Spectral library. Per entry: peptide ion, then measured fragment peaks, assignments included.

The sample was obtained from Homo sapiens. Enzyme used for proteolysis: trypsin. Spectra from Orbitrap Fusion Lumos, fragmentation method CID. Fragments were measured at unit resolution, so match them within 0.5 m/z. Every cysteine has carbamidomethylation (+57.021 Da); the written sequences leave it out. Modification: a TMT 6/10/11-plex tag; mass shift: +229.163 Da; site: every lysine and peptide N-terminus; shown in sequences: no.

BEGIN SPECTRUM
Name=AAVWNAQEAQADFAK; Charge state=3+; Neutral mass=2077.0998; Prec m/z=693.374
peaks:
329.2 (5)
376.3 (65) <y1>
377.3 (14) <y1 isotope>
386.2 (5)
422.1 (6)
447.3 (60) <y2>
448.3 (14) <y2 isotope>
471.4 (11) <b3>
477.4 (4)
486.0 (6) <b7++>
490.5 (6) <y7++>
495.4 (5)
504.3 (7)
542.0 (5)
550.6 (51) <b8++>
565.9 (8)
586.2 (45) <b9++>
594.5 (28) <y3>
595.4 (8) <y3 isotope>
603.7 (6)
605.4 (8)
617.5 (4)
619.0 (5) <y9++>
621.9 (8)
641.6 (12)
650.2 (24) <b10++>
657.4 (6) <b4>
658.4 (5)
661.9 (7)
676.7 (6)
679.7 (8)
681.8 (5)
685.3 (24) <b11++>
685.9 (62)
709.5 (38) <y4>
710.5 (23) <y4 isotope>
723.3 (6)
734.6 (6)
742.8 (12) <b12++>
743.5 (47)
762.4 (4) <y5-H2O>
771.4 (6) <b5>
772.4 (7)
780.5 (24) <y5>
781.5 (16)
802.0 (4)
802.9 (9)
816.8 (64) <b13++>
817.5 (10)
826.9 (9)
842.5 (9) <b6>
843.6 (10)
852.0 (13) <b14++>
852.6 (100)
908.5 (9) <y6>
909.6 (5) <y6 isotope>
964.5 (4)
970.6 (9) <b7>
971.5 (8)
980.6 (5)
1099.6 (7) <b8>
1100.6 (8)
1170.7 (6) <b9>
1171.6 (8)
END SPECTRUM
Assignment confidence: confident, 99%